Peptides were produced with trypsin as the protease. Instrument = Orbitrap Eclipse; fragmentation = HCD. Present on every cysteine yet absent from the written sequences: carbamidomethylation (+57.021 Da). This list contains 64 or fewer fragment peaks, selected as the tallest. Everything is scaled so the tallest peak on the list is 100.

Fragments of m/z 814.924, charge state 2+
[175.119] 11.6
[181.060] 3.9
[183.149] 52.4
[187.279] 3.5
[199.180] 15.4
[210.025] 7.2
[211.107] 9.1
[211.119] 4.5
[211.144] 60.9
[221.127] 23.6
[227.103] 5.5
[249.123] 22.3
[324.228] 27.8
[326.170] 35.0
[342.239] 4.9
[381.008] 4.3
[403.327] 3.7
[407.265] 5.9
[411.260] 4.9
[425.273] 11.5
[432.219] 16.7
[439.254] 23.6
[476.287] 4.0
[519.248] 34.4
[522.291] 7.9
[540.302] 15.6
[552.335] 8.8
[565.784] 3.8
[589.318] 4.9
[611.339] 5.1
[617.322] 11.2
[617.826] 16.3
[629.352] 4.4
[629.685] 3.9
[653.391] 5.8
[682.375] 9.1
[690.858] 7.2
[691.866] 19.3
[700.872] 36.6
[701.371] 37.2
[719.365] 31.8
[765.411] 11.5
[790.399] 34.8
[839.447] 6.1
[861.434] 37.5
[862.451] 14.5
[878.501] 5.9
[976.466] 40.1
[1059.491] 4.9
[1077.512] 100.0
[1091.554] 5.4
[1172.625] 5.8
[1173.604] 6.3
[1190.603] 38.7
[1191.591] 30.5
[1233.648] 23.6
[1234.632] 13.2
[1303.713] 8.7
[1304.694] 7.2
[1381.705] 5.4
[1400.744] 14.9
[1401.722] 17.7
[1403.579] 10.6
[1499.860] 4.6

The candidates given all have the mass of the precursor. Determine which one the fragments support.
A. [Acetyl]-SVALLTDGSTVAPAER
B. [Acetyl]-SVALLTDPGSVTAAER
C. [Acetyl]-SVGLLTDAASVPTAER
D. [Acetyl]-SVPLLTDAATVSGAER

Answer: D
b and y ions matched to peaks: 3 for A, 5 for B, 3 for C and 16 for D.

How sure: very high, 99%
Peaks accounted for: 175.12 = y_1, 183.15 = internal-PL-CO, 211.11 = b_2-H2O, 211.14 = internal-PL, 324.23 = internal-PLL, 326.17 = b_3, 411.26 = a_4, 425.27 = internal-PLLT, 432.22 = y_4, 439.25 = b_4, 519.25 = y_5, 540.30 = internal-PLLTD, 552.34 = b_5, 611.34 = internal-PLLTDA, 653.39 = b_6, 691.87 = y_14-H2O++, 700.87 = y_14++, 701.37 = y_14++ iso1, 719.37 = y_7, 790.40 = y_8, 839.45 = b_8, 861.43 = y_9, 976.47 = y_10, 1059.49 = y_11-H2O, 1077.51 = y_11, 1190.60 = y_12, 1400.74 = y_14